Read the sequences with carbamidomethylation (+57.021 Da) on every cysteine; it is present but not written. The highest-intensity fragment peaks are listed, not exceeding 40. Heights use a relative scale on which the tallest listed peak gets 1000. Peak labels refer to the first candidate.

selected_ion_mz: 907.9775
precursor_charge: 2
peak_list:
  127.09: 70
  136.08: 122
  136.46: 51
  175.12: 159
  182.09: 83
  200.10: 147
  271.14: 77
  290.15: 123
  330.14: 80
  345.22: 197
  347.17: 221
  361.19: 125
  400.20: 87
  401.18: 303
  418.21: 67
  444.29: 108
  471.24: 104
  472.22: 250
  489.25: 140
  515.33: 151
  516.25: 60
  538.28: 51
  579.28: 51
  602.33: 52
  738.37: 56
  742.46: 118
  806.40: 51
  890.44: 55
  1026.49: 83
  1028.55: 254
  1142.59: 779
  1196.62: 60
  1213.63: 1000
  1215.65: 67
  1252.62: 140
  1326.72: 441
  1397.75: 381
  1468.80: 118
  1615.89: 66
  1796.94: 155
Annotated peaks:
  175.12 y1+
  182.09 b2-H2O+
  200.10 b2+
  290.15 int(AFA)
  330.14 b3-NH3+
  345.22 y3+
  347.17 b3+
  361.19 int(AFAA)
  400.20 b4-H2O+
  401.18 b4-NH3+
  418.21 b4+
  444.29 y4+
  471.24 b5-H2O+
  472.22 b5-NH3+
  489.25 b5+
  515.33 y5+
  602.33 b6+
  742.46 y7+
  1028.55 y10+
  1142.59 y11+
  1196.62 y12-NH3+
  1213.63 y12+
  1326.72 y13+
  1397.75 y14+
  1468.80 y15+
  1615.89 y16+
Possible peptides: {"QAFAALANGNDNLAVAVR": "99%"}
Theoretical neutral mass: 1813.9435 Da; Mass error: -1.7 ppm; Intensity explained: 84%; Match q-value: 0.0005; Protein: Phosphoenolpyruvate synthase (ppsA, Q02KR1); Organism: Pseudomonas aeruginosa

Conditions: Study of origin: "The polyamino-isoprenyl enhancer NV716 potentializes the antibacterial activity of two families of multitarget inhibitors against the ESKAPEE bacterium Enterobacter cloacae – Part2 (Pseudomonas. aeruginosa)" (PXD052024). Species sampled: Pseudomonas aeruginosa BWHPSA046. Recorded for this sample: strain: PAO1; material: total cell lysate; extract: streptavidin enrichment of desthiobiotin-clicked proteins. The digestion used trypsin. Acquired on Q Exactive Plus. These are deconvoluted peaks, so an ion of higher charge, the precursor included, can appear at its 1+ m/z.